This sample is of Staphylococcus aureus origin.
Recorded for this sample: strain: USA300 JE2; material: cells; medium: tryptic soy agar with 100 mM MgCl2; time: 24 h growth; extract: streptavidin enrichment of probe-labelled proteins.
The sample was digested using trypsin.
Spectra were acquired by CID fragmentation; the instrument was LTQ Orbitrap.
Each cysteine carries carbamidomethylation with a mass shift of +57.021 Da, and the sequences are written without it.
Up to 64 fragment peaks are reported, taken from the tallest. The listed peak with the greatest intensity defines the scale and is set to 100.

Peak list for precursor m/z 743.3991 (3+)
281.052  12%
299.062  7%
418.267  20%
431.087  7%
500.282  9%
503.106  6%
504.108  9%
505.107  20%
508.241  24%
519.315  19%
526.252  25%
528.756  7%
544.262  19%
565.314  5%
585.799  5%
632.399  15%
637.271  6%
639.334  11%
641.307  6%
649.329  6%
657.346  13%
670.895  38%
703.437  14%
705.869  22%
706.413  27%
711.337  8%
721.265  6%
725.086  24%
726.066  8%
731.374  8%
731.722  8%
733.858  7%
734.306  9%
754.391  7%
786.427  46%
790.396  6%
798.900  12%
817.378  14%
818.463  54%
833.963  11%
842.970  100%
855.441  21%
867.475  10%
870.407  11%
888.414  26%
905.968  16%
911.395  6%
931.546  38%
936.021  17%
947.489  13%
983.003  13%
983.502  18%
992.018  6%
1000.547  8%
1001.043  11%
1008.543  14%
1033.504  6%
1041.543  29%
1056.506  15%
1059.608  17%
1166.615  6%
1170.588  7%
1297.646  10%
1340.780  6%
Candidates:
#1 EVESVICAPAIQLDALTTAVK, probability 99%
Formula: C97H166N24O33S
Backbone bonds with an ion: 14 of 20
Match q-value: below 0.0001
Interpreted peaks: {"418.267": "y_4", "519.315": "y_5", "526.252": "b_5-H2O", "544.262": "b_5", "632.399": "y_6", "639.334": "b_6-H2O", "657.346": "b_6", "670.895": "y_13 2+", "703.437": "y_7", "706.413": "y_14 2+", "786.427": "y_15 2+", "817.378": "b_7", "818.463": "y_8", "833.963": "y_16-H2O 2+", "842.970": "y_16 2+", "870.407": "b_8-H2O", "888.414": "b_8", "931.546": "y_9", "936.021": "y_18 2+", "1000.547": "y_19 2+", "1001.043": "y_19 2+ iso1", "1056.506": "b_10", "1059.608": "y_10", "1297.646": "b_12", "1340.780": "y_13"}